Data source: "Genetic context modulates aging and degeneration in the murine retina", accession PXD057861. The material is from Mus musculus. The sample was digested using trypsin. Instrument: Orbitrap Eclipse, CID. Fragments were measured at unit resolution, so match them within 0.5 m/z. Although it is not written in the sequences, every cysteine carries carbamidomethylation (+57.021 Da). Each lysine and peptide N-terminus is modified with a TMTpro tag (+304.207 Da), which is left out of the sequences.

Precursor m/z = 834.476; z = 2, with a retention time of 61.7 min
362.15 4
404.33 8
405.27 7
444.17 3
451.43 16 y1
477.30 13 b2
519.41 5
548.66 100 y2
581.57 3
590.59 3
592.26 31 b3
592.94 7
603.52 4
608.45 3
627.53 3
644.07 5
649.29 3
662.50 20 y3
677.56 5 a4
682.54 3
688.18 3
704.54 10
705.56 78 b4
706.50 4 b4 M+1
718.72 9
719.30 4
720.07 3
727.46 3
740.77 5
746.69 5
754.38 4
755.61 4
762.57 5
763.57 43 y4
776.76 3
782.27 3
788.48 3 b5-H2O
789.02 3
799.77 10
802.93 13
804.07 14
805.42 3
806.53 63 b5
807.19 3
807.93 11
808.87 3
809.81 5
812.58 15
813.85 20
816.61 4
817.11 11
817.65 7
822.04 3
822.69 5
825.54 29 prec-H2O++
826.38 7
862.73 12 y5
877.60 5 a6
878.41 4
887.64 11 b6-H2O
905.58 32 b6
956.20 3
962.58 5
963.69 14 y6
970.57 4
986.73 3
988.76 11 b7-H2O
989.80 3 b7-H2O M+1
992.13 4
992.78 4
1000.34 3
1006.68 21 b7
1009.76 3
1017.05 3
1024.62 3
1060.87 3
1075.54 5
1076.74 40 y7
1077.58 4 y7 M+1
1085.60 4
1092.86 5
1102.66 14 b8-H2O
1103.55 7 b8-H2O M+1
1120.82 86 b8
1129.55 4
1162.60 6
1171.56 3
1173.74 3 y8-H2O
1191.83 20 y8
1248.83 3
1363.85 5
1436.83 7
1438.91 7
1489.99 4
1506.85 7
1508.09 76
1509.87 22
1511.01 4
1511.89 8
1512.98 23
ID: GDDLTVTNPK
Estimated confidence: 99%
Mods: only the fixed ones; Elemental formula: C60[13C]14H124N14[15N]4O24; Backbone bonds with an ion: 8 of 9; Observed mass: 1666.937 Da; Peptide ends: one end was not made by the enzyme; Order not fixed by the main ion series: G1-D2